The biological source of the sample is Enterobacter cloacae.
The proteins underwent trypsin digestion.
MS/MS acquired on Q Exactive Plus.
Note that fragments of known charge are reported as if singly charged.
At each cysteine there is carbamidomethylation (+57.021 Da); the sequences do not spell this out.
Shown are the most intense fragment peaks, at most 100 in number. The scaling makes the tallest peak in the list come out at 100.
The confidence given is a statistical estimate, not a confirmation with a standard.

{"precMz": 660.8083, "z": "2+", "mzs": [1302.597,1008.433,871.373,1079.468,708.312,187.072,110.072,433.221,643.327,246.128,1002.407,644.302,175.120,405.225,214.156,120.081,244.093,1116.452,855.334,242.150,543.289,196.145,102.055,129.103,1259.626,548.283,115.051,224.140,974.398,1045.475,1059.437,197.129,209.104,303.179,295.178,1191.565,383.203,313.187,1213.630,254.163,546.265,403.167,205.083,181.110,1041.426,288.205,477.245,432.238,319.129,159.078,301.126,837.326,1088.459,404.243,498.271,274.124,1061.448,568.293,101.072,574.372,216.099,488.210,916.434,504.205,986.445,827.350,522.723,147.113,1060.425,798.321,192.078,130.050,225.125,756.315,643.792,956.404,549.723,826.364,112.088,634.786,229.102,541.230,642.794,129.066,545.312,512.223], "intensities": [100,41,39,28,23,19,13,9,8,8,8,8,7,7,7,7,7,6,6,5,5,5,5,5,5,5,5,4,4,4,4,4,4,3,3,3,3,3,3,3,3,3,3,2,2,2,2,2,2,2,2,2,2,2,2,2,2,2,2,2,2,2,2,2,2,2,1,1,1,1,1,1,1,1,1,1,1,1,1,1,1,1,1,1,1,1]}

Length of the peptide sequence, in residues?
11 amino acid residues.

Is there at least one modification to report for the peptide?
No modification to report.

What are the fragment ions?
1008.43 is y8+, 871.37 is y7+, 1079.47 is y9+, 708.31 is y6+, 110.07 is Imm-H, 433.22 is b4-NH3+, 175.12 is y1+, 214.16 is a2+, 242.15 is b2+, 548.28 is y5+, 224.14 is b2-H2O+, 295.18 is b3-H2O+, 313.19 is b3+, 477.25 is y4+, 432.24 is b4-H2O+, 1061.45 is y9-H2O+, 101.07 is a1+, 827.35 is b7-NH3+, 225.13 is b2-NH3+, 756.32 is b6-NH3+, 826.36 is b7-H2O+, 112.09 is Imm-R-NH3

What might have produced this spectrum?
QLAHYCASQSR
ID confidence: 0.99
Runners-up: none

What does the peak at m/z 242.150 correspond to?
What appears at m/z 242.150 is b2+, namely the first 2 residues (QL), charge 1+.